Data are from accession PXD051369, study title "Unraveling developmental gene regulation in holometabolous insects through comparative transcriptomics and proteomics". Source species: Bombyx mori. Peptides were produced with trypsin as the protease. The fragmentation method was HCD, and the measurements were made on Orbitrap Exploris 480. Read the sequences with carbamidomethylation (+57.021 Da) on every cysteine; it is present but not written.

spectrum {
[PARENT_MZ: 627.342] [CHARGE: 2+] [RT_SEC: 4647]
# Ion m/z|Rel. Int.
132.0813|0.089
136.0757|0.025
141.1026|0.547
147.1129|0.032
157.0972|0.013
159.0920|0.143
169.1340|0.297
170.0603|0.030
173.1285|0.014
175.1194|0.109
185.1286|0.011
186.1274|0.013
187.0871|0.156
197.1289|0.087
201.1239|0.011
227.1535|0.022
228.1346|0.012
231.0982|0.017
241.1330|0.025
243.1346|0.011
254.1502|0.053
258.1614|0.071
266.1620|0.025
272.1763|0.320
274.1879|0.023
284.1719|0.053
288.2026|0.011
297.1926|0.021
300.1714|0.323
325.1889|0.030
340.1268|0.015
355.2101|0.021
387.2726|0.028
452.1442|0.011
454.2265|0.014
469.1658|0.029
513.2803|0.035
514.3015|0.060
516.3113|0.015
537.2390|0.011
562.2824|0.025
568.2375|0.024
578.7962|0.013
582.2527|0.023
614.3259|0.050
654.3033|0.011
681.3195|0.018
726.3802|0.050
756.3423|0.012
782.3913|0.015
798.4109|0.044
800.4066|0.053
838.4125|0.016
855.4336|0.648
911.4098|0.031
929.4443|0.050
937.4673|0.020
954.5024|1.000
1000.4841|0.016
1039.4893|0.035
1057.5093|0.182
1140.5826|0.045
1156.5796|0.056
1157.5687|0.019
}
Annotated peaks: y1+ at 175.1194 | y2+ at 288.2026 | y4+ at 514.3015 | y6+ at 726.3802 | y10+ at 1140.5826 | b2+ at 185.1286 | y10-NH3++ at 562.2824
Putative peptide: LATELPDPELR
Assignment confidence: 0.90
Lower-ranked matches: none
Mods: none | Calculated monoisotopic mass: 1252.6663 Da | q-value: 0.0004 | From protein: Cullin-5 (101741088, A0A8R2ARF5) | Position in protein: 620-630 | Protein's organism: Bombyx mori | Measured neutral mass: 1252.669 Da